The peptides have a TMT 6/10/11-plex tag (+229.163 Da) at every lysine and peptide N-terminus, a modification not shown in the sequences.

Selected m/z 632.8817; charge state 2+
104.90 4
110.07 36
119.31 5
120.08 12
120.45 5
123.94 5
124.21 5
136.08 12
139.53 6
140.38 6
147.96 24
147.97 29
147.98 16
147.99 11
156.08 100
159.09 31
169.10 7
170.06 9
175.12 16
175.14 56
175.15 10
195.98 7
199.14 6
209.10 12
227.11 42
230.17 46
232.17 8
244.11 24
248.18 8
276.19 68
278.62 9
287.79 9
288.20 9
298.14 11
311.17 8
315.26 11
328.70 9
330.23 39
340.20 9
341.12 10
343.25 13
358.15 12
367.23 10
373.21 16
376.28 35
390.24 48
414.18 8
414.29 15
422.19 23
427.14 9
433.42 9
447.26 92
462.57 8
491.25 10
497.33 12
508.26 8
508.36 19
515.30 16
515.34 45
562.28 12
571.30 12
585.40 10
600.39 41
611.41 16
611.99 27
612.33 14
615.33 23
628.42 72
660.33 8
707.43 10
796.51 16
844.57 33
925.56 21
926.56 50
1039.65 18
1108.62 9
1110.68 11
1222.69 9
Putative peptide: LATLPAELAH
Confidence: good
Chemical formula: C55[13C]4H98N13[15N]O16
Calculated monoisotopic mass: 1263.7390 Da
Precursor mass error: +7.8 ppm
Matched intensity: 29%
Bonds covered: 8 of 9
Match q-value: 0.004
Specificity: one end was not made by the enzyme
Fragment assignments:
156.08 → y1
227.11 → y2
340.20 → y3
343.25 → b1
414.29 → b2
515.34 → b3
628.42 → b4
796.51 → b6
925.56 → b7
209.10 → y2-H2O
497.33 → b3-H2O
315.26 → a1
298.14 → PAE internal
110.07 → imm(H)
230.17 → tag ion

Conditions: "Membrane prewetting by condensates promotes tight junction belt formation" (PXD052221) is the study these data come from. organism=Canis lupus familiaris. Sample details: strain: MDCK-II. The peptides come from proteins digested with trypsin. Spectra from Orbitrap Fusion Lumos.